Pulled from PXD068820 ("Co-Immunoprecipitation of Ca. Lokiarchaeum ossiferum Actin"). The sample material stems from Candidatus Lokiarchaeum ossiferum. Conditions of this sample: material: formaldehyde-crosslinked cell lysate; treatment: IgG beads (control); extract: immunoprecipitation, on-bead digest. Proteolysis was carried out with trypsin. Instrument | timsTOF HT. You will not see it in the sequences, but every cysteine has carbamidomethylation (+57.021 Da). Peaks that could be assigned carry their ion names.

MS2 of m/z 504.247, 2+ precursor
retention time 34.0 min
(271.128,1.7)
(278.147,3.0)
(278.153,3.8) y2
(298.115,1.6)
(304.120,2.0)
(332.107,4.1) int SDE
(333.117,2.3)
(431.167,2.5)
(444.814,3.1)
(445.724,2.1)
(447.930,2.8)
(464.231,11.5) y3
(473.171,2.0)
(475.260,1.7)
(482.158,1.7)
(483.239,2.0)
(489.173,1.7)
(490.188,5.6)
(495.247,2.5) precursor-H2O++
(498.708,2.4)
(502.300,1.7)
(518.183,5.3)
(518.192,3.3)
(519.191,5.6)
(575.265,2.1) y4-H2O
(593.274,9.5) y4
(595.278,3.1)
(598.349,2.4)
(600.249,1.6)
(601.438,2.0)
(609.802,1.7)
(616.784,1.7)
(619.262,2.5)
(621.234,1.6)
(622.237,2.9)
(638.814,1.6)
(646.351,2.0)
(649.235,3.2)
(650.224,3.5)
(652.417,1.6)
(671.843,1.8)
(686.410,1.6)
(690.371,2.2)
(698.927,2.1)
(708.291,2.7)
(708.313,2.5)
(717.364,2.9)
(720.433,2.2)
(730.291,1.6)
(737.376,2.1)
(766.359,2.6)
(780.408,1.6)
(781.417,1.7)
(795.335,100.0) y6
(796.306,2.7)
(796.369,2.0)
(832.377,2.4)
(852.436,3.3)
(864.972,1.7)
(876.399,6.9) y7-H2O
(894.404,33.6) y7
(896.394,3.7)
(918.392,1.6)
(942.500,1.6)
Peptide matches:
1) IVSDEWMK	0.99
Elemental formula: C45H70N10O14S | Explained intensity: 57% | Bond coverage: 5 of 7 | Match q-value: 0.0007 | Protein match: Uncharacterized protein (NEF87_004536, A0ABY6HXJ6) | Residues: 16-23 | Neutral mass: 1006.479 Da | Order taken from the database: S3-D4, M7-K8